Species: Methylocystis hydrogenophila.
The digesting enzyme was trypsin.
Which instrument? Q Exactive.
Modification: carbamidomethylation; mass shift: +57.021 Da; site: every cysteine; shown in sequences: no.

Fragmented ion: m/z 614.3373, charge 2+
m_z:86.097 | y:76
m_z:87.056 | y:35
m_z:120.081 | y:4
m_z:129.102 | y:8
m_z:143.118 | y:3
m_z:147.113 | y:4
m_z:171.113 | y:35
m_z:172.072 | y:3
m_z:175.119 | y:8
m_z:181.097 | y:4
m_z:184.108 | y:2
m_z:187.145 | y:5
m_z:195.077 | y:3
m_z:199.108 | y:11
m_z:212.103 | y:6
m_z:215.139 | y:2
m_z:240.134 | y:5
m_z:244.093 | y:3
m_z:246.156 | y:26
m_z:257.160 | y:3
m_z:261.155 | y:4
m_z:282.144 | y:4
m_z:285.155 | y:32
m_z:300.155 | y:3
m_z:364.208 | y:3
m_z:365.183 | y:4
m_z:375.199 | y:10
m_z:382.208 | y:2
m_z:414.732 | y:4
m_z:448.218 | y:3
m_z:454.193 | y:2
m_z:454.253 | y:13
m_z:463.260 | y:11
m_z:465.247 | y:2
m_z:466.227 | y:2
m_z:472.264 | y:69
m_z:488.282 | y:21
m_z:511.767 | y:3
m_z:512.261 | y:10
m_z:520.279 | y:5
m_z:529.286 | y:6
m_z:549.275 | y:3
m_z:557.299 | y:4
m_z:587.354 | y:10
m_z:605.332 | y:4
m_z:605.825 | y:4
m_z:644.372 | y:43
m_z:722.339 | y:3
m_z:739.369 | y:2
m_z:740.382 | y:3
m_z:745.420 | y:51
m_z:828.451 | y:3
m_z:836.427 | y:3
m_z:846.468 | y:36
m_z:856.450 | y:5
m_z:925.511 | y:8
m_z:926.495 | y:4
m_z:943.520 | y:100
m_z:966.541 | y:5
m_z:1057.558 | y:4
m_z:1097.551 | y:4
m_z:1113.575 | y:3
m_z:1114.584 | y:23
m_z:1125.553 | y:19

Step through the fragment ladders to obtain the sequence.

Precursor at m/z 614.3373 and 2+, hence neutral mass 1226.660 Da.

y series | from C-terminus | start H2O + H+ (19.018):
y1 175.119: +156.101 = R
y2 246.156: +71.037 = A
y3 375.199: +129.043 = E
y4 488.282: +113.083 = L/I
y5 587.354: +99.072 = V
y6 644.372: +57.018 = G
y7 745.420: +101.048 = T
y8 846.468: +101.048 = T
y9 943.520: +97.052 = P
y10 1057.558: +114.038 = N
y11 1114.584: +57.026 = G
Last y ion to whole peptide (MH+): 113.08 = L/I

With a proton (1.007) as the starting point, the b ladder from the N-terminus reads:
b2 171.113: +170.106 = a gap, perhaps A + V, or G + L/I
b3 285.155: +114.042 = N
b4 382.208: +97.053 = P

The matched peptide is IGNPTTGVLEAR, calculated mass 1226.662 Da. The mass differences alone cannot distinguish L from I.

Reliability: 0.99
Assigned peaks: 175.119 = y1, 246.156 = y2, 375.199 = y3, 488.282 = y4, 587.354 = y5, 644.372 = y6, 745.420 = y7, 846.468 = y8, 943.520 = y9, 472.264 = y9++, 1057.558 = y10, 529.286 = y10++, 1114.584 = y11, 171.113 = b2, 285.155 = b3, 382.208 = b4, 364.208 = y7-H2O++, 828.451 = y8-H2O, 414.732 = y8-H2O++, 925.511 = y9-H2O, 926.495 = y9-NH3, 463.260 = y9-H2O++, 520.279 = y10-H2O++, 1097.551 = y11-NH3, 365.183 = b4-NH3, 465.247 = b5-H2O, 466.227 = b5-NH3, 143.118 = a2, 257.160 = a3, 605.332 = p-H2O++, 605.825 = p-NH3++, 172.072 = GN internal, 181.097 = PT-H2O internal, 184.108 = NP-CO internal, 199.108 = PT internal, 212.103 = NP internal, 282.144 = PTT-H2O internal, 300.155 = PTT internal, 86.097 = L/I immonium, 87.056 = N immonium